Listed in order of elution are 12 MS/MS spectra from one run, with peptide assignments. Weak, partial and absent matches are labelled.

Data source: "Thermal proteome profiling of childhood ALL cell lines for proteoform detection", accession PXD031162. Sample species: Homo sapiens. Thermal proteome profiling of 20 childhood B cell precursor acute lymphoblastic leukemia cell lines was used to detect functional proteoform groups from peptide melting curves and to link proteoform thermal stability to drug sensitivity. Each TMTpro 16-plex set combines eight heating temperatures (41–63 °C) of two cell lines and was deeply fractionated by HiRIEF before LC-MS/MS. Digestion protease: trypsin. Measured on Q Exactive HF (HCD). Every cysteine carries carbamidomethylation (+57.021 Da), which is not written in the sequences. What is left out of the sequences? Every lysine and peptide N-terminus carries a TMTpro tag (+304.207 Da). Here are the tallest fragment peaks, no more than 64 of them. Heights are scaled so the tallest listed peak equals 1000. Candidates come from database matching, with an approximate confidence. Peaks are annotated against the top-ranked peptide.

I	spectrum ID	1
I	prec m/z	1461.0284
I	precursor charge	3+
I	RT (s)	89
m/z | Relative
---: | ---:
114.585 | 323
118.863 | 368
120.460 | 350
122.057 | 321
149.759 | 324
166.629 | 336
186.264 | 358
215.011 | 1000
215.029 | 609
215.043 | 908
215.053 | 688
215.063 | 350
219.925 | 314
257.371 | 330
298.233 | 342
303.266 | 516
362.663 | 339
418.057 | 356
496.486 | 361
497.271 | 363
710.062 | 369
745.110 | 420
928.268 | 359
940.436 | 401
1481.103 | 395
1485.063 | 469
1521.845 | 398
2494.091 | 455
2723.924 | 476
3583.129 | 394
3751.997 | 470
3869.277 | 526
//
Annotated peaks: no assignments
Top candidate: not identified

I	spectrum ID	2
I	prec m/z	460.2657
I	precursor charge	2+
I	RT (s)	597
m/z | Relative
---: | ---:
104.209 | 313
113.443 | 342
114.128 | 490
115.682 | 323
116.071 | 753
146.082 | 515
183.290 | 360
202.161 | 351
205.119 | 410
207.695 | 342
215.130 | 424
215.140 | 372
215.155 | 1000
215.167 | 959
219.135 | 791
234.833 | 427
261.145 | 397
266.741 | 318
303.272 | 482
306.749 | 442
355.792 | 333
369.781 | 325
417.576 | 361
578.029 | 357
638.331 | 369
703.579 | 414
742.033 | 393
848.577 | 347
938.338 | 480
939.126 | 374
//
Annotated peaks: no assignments
Top candidate: no reliable match

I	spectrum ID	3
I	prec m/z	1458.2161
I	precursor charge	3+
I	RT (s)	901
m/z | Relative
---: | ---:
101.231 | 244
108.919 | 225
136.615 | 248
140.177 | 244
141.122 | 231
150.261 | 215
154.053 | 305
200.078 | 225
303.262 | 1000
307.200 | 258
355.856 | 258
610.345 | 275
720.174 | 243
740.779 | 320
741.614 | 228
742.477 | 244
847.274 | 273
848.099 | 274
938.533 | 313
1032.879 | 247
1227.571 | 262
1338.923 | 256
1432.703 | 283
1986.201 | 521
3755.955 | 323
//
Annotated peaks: no assignments
Top candidate: none found

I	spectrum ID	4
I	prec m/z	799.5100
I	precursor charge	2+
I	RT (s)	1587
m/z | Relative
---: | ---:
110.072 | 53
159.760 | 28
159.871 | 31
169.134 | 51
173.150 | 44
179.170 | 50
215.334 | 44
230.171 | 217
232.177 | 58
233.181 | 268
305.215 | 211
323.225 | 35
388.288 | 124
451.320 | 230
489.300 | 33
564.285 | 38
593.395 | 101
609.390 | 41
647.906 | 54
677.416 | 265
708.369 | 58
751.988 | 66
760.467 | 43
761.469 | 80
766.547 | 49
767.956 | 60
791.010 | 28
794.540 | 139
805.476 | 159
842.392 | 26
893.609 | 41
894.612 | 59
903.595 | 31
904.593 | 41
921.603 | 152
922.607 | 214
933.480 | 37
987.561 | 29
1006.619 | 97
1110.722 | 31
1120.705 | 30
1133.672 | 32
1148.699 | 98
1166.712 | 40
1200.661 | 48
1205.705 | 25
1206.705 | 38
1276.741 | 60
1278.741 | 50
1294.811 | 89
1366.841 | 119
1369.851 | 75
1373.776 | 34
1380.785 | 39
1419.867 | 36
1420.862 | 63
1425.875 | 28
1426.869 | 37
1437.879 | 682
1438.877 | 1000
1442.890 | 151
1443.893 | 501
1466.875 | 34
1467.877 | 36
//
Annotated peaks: no assignments
Top candidate: unidentified

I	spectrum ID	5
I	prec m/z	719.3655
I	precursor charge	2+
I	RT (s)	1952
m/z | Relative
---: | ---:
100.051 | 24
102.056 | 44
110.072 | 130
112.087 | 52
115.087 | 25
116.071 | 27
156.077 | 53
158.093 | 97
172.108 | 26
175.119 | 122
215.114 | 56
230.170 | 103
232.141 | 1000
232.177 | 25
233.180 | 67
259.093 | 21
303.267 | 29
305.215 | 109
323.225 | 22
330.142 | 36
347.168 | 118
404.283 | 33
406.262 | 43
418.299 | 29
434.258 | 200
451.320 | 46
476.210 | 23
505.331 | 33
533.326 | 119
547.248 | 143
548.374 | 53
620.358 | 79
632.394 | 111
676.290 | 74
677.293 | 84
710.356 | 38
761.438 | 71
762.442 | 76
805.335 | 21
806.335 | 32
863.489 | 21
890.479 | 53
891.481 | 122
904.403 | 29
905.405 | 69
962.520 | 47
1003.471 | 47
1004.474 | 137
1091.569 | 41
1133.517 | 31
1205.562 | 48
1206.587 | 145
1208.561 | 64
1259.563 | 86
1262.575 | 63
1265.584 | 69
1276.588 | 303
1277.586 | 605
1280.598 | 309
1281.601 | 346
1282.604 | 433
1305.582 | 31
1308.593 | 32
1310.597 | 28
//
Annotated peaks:
mz,ion
175.119,y1 +R
232.141,y2 +G
347.168,y3 +D
476.210,y4 +E
1004.474,y9
434.258,b1 +E
962.520,b6
1091.569,b7 +E
1206.587,b8 +D
158.093,y1-NH3
215.114,y2-NH3
330.142,y3-NH3
406.262,a1
710.356,parent-H2O++
102.056,imm(E)
112.087,imm(R-NH3)
305.215,intact tag
Top candidate: ERDSGLEDGR
Confidence in the match: tentative

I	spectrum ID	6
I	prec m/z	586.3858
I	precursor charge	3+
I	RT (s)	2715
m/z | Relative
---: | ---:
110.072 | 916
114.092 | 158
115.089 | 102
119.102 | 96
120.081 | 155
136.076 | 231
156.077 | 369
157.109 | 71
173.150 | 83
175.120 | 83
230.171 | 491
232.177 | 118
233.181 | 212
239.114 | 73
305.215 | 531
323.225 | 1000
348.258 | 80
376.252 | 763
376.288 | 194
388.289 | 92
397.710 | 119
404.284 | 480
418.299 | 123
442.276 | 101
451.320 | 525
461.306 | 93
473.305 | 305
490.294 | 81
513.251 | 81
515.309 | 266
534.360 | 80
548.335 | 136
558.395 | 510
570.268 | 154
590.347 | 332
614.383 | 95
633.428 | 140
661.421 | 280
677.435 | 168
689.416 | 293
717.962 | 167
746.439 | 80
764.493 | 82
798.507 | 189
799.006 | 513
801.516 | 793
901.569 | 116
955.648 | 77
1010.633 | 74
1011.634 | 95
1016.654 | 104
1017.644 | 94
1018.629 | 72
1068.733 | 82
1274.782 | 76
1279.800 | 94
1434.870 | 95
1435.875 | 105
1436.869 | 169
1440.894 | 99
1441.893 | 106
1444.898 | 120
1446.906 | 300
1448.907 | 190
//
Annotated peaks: no assignments
Top candidate: none found

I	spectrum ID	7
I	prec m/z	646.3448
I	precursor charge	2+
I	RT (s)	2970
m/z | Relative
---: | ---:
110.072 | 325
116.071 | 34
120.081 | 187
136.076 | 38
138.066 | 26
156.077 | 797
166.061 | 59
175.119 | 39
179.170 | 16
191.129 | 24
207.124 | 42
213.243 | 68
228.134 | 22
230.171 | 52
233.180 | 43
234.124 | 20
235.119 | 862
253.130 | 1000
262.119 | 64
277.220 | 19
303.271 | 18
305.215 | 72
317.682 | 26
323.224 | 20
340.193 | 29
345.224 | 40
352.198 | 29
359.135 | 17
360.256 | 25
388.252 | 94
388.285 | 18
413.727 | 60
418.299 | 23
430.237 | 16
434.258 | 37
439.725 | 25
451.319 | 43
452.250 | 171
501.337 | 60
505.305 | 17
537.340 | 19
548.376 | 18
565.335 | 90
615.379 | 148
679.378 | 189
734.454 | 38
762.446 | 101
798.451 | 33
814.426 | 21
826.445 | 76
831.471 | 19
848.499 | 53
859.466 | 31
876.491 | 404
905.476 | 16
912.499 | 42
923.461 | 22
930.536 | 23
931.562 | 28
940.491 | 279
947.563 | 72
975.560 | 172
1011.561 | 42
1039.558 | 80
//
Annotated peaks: no assignments
Top candidate: no reliable match

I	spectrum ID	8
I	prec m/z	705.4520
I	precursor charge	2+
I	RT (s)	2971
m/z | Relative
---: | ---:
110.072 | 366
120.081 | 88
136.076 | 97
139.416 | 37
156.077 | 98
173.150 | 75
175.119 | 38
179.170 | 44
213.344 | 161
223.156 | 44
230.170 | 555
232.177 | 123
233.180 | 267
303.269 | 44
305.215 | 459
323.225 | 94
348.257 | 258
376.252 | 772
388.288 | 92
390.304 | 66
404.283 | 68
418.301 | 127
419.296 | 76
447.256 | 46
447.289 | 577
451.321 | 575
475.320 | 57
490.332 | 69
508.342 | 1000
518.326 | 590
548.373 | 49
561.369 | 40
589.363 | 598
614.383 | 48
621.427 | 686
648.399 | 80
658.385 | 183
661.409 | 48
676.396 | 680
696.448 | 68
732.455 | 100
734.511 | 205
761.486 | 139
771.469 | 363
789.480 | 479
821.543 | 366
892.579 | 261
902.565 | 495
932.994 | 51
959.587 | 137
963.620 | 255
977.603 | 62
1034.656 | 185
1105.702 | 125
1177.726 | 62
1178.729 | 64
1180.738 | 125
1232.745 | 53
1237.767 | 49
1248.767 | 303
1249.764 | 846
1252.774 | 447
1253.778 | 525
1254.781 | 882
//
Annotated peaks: no assignments
Top candidate: unidentified

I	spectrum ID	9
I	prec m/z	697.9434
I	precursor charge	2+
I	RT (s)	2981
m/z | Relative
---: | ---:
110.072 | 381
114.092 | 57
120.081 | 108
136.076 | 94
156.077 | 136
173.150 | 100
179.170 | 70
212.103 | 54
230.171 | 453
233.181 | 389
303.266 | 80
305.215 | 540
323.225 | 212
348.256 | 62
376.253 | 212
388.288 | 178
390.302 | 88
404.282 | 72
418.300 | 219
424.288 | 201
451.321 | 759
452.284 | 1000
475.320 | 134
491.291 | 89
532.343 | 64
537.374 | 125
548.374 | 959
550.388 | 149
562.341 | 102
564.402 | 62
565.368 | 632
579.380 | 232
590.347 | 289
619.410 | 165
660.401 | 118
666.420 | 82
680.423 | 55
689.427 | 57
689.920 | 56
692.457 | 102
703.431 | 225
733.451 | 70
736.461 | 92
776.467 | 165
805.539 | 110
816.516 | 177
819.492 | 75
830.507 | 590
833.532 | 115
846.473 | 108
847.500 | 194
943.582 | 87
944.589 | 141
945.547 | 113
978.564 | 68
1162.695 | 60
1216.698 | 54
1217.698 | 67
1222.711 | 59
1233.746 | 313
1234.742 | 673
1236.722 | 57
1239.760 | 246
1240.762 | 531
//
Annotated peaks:
mz,ion
451.321,y1 +K
548.374,y2 +P
619.410,y3 +A
733.451,y4 +N
830.507,y5 +P
452.284,b1 +F
565.368,b2 +L
776.467,b4 +PN
847.500,b5 +A
424.288,a1
537.374,a2
689.427,parent-NH3++
120.081,imm(F)
305.215,intact tag
Top candidate: FLPNAPK
Confidence in the match: good

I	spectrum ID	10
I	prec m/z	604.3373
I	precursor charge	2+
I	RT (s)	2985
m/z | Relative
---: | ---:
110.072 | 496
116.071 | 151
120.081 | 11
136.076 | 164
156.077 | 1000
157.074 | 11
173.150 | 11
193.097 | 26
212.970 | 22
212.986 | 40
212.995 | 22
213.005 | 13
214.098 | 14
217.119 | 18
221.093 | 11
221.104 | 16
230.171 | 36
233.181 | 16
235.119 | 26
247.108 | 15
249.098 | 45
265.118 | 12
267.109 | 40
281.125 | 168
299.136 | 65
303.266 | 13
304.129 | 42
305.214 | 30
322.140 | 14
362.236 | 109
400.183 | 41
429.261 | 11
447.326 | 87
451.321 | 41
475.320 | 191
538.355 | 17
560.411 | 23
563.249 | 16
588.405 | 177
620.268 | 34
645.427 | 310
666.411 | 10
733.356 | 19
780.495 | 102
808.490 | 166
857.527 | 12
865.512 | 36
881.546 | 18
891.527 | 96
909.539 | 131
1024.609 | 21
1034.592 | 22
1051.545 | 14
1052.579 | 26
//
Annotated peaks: no assignments
Top candidate: unassigned

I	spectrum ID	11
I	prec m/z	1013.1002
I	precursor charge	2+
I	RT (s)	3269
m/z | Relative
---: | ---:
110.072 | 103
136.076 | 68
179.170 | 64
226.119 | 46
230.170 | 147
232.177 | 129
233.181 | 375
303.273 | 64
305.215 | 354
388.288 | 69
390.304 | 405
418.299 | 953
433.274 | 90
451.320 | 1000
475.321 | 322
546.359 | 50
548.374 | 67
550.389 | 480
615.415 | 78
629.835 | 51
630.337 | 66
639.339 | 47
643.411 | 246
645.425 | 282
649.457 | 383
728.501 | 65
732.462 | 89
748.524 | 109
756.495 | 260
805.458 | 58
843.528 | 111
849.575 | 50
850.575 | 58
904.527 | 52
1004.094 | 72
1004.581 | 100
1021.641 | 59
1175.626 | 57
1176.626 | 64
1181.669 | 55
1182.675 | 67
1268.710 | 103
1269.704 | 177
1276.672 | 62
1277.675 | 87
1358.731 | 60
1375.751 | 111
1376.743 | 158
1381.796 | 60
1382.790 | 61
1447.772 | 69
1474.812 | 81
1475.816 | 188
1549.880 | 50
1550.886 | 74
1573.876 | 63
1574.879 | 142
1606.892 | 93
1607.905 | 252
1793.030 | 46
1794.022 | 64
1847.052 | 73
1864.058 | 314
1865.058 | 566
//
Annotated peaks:
mz,ion
451.320,y1 +K
550.389,y2 +V
649.457,y3 +V
1550.886,y11
1607.905,y12 +G
418.299,b1 +I
475.321,b2 +G
1376.743,b10
1475.816,b11 +V
1574.879,b12 +V
1358.731,b10-H2O
390.304,a1
1004.094,parent-H2O++
1004.581,parent-NH3++
305.215,intact tag
Top candidate: IGSPM[+15.9949]IDLQTVVK
Confidence in the match: tentative

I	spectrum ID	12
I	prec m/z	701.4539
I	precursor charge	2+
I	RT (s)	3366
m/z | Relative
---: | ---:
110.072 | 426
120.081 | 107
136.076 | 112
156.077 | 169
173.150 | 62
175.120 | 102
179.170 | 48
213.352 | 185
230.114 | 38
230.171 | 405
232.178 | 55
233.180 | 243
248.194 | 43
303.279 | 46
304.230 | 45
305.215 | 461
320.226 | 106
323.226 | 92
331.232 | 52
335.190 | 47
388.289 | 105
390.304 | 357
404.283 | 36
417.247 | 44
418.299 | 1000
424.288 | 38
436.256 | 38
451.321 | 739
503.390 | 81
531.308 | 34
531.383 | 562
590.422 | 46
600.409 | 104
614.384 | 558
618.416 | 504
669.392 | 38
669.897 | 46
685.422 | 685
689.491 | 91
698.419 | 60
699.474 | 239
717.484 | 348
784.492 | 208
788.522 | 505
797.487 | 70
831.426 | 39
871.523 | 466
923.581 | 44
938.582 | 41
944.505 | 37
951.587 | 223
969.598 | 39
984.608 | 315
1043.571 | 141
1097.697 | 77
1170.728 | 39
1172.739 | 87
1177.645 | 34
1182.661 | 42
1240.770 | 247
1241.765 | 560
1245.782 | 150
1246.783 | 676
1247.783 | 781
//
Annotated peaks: no assignments
Top candidate: unidentified